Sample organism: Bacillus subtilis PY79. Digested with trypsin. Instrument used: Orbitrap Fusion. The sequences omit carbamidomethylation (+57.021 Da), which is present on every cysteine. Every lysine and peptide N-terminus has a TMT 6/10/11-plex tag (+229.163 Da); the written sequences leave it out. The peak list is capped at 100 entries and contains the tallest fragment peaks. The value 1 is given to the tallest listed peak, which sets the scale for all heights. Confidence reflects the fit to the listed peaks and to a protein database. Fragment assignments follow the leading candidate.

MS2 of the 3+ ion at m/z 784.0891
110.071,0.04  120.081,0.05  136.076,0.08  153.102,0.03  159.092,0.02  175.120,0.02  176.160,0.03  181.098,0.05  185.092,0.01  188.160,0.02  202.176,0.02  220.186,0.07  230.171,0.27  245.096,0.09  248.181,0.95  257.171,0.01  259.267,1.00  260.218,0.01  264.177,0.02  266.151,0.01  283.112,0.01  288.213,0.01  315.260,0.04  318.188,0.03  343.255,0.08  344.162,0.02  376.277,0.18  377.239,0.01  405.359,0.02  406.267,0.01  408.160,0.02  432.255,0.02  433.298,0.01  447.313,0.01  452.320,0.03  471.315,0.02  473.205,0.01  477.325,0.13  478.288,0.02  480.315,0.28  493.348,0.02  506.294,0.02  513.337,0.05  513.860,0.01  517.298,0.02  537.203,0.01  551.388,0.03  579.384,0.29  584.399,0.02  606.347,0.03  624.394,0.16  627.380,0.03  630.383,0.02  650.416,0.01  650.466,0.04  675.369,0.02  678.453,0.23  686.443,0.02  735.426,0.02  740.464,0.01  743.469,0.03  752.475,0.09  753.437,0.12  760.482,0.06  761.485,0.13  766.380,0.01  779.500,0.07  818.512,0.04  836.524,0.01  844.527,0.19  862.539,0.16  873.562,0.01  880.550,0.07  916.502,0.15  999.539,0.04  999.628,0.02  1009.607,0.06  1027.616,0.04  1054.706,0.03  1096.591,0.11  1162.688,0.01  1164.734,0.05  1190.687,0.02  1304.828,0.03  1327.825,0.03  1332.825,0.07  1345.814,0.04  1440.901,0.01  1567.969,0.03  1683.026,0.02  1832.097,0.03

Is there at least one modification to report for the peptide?
Yes. Mods: oxidation on M10.

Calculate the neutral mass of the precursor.
Take the m/z, subtract 1.00728, multiply what remains by 3, and you get 2349.245 Da.

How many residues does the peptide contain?
15 residues long.

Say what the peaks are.
imm. H	110.071
imm. F	120.081
imm. Y	136.076
cleaved tag	230.171
a1	315.260
b1	343.255
y1	376.277
internal YPM[+15.9949]	408.160
a2	452.320
y2	477.325
b2	480.315
internal PM[+15.9949]YE	537.203
a3	551.388
b3	579.384
y3	624.394
b4	678.453
y4-H2O	735.426
y4	753.437
b5-H2O	761.485
b5	779.500
b6-H2O	862.539
b6	880.550
y5	916.502
y6-CH4SO	999.539
a7	999.628
b7-H2O	1009.607
b7	1027.616
y7-CH4SO	1096.591
a8	1162.688
b8	1190.687

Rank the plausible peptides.
LHVVTTFYPM[+15.9949]YEFTK
Match confidence: 0.99

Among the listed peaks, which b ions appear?
b1, b2, b3, b4, b5, b6, b7 and b8.

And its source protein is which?
High-affinity zinc uptake system protein ZnuA (znuA, O34966), residues 37 to 51.

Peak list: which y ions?
y1, y2, y3, y4 and y5.